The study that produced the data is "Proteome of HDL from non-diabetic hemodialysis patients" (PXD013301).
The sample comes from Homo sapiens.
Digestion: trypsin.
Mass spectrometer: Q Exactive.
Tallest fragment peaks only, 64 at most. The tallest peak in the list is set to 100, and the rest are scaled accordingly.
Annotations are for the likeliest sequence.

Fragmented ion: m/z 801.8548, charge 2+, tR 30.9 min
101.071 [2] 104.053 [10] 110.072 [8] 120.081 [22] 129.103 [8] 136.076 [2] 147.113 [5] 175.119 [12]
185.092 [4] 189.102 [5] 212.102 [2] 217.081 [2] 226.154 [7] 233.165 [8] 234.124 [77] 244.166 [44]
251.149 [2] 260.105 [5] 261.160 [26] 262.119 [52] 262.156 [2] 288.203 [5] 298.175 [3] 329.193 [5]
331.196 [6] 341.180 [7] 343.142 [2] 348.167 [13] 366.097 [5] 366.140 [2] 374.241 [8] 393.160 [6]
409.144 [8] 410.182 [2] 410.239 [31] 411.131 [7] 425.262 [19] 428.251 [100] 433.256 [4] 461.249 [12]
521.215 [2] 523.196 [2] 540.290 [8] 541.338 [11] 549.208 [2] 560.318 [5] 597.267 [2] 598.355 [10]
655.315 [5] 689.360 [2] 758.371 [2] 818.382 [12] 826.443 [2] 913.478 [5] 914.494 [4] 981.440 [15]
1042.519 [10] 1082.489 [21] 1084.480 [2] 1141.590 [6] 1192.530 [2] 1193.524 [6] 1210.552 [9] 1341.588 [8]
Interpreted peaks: 101.071 [imm(Q)]; 104.053 [imm(M)]; 110.072 [imm(H)]; 120.081 [imm(F)]; 136.076 [imm(Y)]; 175.119 [y1]; 234.124 [a2]; 251.149 [HL internal]; 260.105 [MQ internal]; 262.119 [b2]; 288.203 [y2]; 393.160 [b3]; 425.262 [y3]; 521.215 [b4]; 540.290 [y4]; 597.267 [y9-NH3++]; 655.315 [y5]; 818.382 [y6]; 981.440 [y7]; 1082.489 [y8]; 1192.530 [y9-H2O]; 1193.524 [y9-NH3]; 1210.552 [y9]; 1341.588 [y10]
Shortlist:
* [Carbamidomethyl]-GFMQTYYDDHLR (favoured)
Precursor neutral mass: 1601.695 Da